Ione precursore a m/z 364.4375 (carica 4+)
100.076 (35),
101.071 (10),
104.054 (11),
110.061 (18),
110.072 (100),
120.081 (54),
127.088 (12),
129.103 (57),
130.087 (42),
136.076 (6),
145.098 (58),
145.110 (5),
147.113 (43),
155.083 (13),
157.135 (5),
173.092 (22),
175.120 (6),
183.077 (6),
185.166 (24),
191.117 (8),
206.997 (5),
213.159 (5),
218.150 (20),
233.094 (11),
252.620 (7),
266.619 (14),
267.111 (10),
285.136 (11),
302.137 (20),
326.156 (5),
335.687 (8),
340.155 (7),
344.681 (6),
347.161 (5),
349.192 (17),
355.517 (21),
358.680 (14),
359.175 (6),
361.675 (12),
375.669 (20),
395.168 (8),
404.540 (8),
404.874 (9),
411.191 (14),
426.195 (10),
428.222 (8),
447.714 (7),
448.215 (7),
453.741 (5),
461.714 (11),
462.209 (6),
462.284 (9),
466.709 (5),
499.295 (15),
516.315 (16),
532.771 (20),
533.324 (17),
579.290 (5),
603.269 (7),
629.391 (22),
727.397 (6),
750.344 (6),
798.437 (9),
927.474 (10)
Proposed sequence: ATAFHEAGHAIMAK
Assignment confidence: very high, 99%
Protein match: Mitochondrial inner membrane i-AAA protease supercomplex subunit YME1 (YME1, P32795)
Position in protein: 536-549
Protein's organism: Saccharomyces cerevisiae
Order taken from the database: A1-T2, A10-I11
Fragment assignments: 104.05 is Imm-M, 110.07 is Imm-H, 120.08 is Imm-F, 129.10 is y1-H2O, 130.09 is y1-NH3, 145.10 is a2, 147.11 is y1, 155.08 is b2-H2O, 173.09 is b2, 218.15 is y2, 267.11 is int(HE), 285.14 is int(FH), 335.69 is y6++, 349.19 is y3, 355.52 is y10+++, 395.17 is int(HEAG), 404.54 is y11+++, 404.87 is y11+++ iso1, 428.22 is y12+++, 461.71 is b9++, 532.77 is y10++, 727.40 is y7, 798.44 is y8, 927.47 is y9

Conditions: This one is from Saccharomyces cerevisiae. Cleaved with trypsin. MS2 fragmentation method: HCD.